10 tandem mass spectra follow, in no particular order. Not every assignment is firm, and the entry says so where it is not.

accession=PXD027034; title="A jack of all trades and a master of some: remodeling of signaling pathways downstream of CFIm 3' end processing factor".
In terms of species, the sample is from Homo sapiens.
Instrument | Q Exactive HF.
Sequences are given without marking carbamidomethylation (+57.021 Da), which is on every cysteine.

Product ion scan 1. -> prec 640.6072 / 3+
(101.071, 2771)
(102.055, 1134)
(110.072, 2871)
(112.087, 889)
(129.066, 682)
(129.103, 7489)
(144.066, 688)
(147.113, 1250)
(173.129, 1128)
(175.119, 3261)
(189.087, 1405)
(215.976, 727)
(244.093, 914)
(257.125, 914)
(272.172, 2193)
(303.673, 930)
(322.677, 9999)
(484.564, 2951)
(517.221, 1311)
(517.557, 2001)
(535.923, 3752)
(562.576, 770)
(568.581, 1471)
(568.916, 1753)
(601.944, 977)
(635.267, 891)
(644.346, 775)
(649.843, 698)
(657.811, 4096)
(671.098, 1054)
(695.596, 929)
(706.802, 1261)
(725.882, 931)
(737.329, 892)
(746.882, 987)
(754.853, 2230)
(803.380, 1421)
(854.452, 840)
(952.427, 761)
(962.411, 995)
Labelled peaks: nothing assigned
Proposed peptide: no peptide assigned

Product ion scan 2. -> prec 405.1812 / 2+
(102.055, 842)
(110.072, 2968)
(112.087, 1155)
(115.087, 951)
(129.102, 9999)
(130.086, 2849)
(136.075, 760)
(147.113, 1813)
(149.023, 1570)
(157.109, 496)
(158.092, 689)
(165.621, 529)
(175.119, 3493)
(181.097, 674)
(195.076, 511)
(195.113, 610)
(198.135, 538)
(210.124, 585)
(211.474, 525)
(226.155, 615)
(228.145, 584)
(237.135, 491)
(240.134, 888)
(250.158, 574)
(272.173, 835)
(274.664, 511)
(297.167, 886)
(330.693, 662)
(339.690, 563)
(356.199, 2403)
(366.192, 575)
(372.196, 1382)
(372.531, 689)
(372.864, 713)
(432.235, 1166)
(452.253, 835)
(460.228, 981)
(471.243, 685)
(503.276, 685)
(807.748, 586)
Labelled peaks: y1 +R (175.119), y2 +P (272.173), y1-H2O (157.109), y1-NH3 (158.092), y4-H3PO4 (452.253), precursor-H3PO4++ (356.199), imm R-NH3 (112.087)
Proposed peptide: TSAT(ph)PPR - 85% or TS(ph)ATPPR - 10%
Too few site-determining ions to place the modification firmly.
Calculated monoisotopic mass: 808.3480 Da
Precursor error: -0.2 ppm

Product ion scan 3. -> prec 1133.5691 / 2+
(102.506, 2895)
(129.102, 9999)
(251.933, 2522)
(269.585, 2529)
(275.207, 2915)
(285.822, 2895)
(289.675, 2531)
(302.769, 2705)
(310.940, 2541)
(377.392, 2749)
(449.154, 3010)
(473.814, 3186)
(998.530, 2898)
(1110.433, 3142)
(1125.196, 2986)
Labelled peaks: nothing assigned
Proposed peptide: no peptide assigned

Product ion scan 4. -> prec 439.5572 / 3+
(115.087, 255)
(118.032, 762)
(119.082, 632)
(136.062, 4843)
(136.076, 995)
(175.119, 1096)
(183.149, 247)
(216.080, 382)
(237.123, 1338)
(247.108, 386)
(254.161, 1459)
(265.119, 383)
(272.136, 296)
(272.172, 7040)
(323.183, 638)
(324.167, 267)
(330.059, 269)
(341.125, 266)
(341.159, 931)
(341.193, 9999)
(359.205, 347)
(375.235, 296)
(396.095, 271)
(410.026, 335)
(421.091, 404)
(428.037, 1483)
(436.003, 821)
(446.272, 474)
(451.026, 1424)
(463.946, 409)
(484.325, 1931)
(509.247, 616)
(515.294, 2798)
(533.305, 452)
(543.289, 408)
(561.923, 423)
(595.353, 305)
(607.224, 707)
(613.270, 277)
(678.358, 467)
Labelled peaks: nothing assigned
Proposed peptide: none found

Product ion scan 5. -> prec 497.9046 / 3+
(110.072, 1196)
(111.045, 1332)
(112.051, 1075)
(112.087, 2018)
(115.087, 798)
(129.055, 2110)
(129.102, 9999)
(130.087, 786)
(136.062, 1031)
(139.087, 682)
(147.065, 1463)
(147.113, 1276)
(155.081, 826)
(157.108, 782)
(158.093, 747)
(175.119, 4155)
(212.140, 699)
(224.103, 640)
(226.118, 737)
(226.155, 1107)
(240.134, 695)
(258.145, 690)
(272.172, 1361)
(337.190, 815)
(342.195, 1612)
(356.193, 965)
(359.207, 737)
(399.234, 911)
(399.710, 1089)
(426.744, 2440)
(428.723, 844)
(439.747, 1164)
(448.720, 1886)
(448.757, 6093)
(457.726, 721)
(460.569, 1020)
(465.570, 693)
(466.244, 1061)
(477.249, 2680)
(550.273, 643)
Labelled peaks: nothing assigned
Proposed peptide: unidentified

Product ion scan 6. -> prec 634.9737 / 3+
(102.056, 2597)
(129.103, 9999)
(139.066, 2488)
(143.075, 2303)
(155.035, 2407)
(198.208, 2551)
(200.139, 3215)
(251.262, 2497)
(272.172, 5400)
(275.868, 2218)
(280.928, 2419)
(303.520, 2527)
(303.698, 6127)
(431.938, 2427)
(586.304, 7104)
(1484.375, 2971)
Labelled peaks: nothing assigned
Proposed peptide: unassigned

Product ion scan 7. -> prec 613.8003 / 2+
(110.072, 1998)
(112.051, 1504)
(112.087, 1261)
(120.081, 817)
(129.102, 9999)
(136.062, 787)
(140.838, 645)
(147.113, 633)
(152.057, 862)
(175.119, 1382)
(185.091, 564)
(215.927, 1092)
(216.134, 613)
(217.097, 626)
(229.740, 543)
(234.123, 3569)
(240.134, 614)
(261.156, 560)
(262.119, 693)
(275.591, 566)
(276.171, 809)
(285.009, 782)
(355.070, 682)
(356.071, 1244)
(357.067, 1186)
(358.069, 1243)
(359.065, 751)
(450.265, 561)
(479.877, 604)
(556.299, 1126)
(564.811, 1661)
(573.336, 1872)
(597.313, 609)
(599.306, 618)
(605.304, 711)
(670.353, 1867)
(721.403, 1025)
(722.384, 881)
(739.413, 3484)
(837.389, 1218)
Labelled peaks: y1 +K (147.113), y2 +N (261.156), y5 +PSK (573.336), y7 +PS(ph) (837.389), b2 +NF (262.119), y1-H2O (129.102), y7-H3PO4 (739.413), a2 (234.123), precursor-H3PO4++ (564.811), imm F (120.081)
Proposed peptide: NFKPS(ph)PSKNK - 98%
Calculated monoisotopic mass: 1225.5856 Da
Precursor error: +0.3 ppm
Species: Homo sapiens

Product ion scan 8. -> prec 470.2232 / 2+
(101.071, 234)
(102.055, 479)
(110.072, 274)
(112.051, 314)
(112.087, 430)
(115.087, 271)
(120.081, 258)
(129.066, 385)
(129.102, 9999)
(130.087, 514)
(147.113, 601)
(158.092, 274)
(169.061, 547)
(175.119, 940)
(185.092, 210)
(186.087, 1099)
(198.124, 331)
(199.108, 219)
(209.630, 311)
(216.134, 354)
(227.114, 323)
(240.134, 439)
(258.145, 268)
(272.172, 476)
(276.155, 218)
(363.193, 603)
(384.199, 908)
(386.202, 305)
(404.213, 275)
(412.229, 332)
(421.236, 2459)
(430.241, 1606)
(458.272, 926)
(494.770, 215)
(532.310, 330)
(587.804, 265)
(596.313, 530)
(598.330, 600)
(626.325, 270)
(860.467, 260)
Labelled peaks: nothing assigned
Proposed peptide: unassigned

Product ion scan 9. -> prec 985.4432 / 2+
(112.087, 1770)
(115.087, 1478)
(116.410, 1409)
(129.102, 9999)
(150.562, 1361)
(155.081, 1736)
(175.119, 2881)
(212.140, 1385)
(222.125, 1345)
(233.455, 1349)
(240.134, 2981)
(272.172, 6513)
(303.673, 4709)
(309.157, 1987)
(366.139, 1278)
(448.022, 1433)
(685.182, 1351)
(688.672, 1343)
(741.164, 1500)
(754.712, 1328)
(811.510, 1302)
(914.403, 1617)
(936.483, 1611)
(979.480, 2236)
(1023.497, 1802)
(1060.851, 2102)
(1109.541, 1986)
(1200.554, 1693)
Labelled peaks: nothing assigned
Proposed peptide: no reliable match

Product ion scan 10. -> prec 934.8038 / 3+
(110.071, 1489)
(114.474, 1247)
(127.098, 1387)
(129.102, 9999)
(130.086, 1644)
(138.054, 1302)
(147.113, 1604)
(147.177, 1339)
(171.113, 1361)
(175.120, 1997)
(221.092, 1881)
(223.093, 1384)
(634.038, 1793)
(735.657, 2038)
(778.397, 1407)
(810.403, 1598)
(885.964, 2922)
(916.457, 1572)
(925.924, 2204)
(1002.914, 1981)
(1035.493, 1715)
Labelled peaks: nothing assigned
Proposed peptide: unknown